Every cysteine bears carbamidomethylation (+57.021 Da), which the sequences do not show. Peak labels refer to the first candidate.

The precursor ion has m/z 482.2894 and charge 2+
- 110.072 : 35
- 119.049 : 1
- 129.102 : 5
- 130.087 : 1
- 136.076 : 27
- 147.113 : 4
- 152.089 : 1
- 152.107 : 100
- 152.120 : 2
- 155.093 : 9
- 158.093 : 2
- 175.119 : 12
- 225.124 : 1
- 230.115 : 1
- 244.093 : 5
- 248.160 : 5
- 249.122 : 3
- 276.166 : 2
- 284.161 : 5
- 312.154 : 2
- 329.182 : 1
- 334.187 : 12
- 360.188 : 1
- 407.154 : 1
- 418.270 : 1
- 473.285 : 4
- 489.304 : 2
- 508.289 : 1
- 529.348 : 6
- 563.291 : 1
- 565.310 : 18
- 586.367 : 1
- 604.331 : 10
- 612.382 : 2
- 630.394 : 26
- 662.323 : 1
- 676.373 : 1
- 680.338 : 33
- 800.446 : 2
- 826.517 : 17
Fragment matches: 110.072 Imm-H | 158.093 y1-NH3+ | 175.119 y1+ | 230.115 int TGA | 334.187 b2+ | 473.285 parent-H2O++ | 529.348 y5+ | 563.291 b5+ | 612.382 y6-H2O+ | 630.394 y6+ | 676.373 b6+ | 826.517 y7+
Assignment: HK[Crotonyl]TGALIR
Assignment confidence: near certain, 99%
Chemical formula: C43H74N14O11; Cleavages seen: 6 of 7; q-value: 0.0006; Organism: Escherichia coli; Measured neutral mass: 962.564 Da; Residues the ladder does not order: G4-A5

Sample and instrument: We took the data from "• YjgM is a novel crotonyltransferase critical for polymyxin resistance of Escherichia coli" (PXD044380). Sample organism: Escherichia coli. Conditions of this sample: material: whole-cell protein; genotype: wild type; extract: crotonyl-lysine peptide enrichment. enzyme=trypsin. The measurements used Q Exactive as the mass spectrometer and HCD for fragmentation.